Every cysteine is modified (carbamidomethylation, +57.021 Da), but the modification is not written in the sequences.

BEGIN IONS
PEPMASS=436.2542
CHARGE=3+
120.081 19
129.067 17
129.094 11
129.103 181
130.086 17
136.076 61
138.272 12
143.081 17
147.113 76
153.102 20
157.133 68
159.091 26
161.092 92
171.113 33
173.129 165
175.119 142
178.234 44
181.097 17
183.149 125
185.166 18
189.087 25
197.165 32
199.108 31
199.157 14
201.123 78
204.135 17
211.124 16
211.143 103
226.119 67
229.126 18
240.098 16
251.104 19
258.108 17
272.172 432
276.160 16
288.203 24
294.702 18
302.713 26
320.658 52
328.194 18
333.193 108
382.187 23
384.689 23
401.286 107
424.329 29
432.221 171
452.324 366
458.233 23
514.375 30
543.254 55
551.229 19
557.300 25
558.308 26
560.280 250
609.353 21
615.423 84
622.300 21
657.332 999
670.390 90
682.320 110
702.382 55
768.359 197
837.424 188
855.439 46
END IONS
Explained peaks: y_1 175.119, y_3 432.221, y_4 560.280, y_5 657.332, y_7 855.439, b_4 452.324, y_4-NH3 543.254, y_5-NH3++ 320.658, y_7-H2O 837.424, b_10-NH3++ 558.308, a_4 424.329, internal-PT-CO 171.113, internal-PT-H2O 181.097, internal-LP-CO 183.149, internal-PT 199.108, internal-LP 211.143, internal-PQ 226.119, internal-QE-H2O 240.098, internal-QE 258.108
Top hit: KLPIPTPQQER, secure
PTMs: none
Calculated mass: 1305.7405 Da
Error: +0.2 ppm
Bonds covered: 5 of 10
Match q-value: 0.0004
From protein: Ribosome biogenesis regulatory protein (LOC113492118, A0A7E5VAD0)
Protein positions: 259-269
Precursor neutral mass: 1305.741 Da

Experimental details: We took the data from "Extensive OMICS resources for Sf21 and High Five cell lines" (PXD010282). Species listed for the study: Spodoptera frugiperda and Trichoplusia ni. Conditions of this sample: strain: High Five; material: cells; extract: tryptic peptides, high pH reversed-phase prefractionated; method: MaxQuant Andromeda peak list, HCD FTMS. Proteins were proteolysed with trypsin. Processing: isotope clusters collapsed and converted to charge 1; other peaks left as measured.